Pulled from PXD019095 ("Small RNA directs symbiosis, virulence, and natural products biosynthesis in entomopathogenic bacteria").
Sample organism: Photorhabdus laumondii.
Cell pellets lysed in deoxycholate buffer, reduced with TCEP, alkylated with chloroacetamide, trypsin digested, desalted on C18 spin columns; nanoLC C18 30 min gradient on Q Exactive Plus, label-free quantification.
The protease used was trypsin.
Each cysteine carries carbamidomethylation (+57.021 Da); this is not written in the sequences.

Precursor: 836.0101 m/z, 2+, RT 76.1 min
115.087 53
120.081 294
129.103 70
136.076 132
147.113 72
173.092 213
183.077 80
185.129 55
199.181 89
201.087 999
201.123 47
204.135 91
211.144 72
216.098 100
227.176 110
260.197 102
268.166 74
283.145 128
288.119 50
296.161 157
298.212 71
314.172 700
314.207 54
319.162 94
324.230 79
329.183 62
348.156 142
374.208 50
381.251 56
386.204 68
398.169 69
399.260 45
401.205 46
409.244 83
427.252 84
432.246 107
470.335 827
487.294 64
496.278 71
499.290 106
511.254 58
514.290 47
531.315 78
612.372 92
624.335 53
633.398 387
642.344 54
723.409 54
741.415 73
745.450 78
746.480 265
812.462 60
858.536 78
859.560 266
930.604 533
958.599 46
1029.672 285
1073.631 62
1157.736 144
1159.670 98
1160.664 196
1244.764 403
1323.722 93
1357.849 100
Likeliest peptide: EALLSQVAIIYPLLK
Chance of being right: 99%
Other candidates: n/a
Formula: C80H135N17O21
Calculated mass: 1670.0018 Da
Explained intensity: 76%
Bonds covered: 12 of 14
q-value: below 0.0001
Source protein: Glycerol-3-phosphate acyltransferase (plsB, Q7MZB7)
Position in protein: 635-649
Precursor neutral mass: 1670.006 Da
Order taken from the database: E1-A2, P12-L13
Explained peaks: 201.09 [b2] | 470.34 [y4] | 314.17 [b3] | 930.60 [y8] | 1244.76 [y11] | 633.40 [y5] | 1029.67 [y9] | 859.56 [y7] | 746.48 [y6] | 173.09 [a2] | 296.16 [b3-H2O] | 1157.74 [y10] | 136.08 [imm. Y] | 227.18 [internal-LL] | 260.20 [y2] | 216.10 [internal-SQ] | 1357.85 [y12] | 199.18 [internal-LL-CO] | 427.25 [b4] | 409.24 [b4-H2O] | 183.08 [b2-H2O] | 324.23 [internal-PLL] | 741.42 [b7] | 147.11 [y1] | 211.14 [internal-PL] | 496.28 [b5-H2O] | 298.21 [internal-ALL] | 129.10 [y1-H2O] | 386.20 [internal-SQVA] | 487.29 [internal-IIYP] | 329.18 [internal-LSQ] | 185.13 [internal-AL] | 314.21 [internal-LLS] | 723.41 [b7-H2O] | 642.34 [b6] | 624.34 [b6-H2O] | 374.21 [internal-IYP] | 201.12 [internal-LS] | 514.29 [b5] | 399.26 [a4]
Probable co-eluting peptide: AEFYSDVLTLVIDGK/2 at m/z 835.44, with 204.14 [y2] | 319.16 [y3] | 348.16 [b3] | 432.25 [y4] | 531.32 [y5] | 745.45 [y7] | 858.54 [y8] | 1159.67 [y11]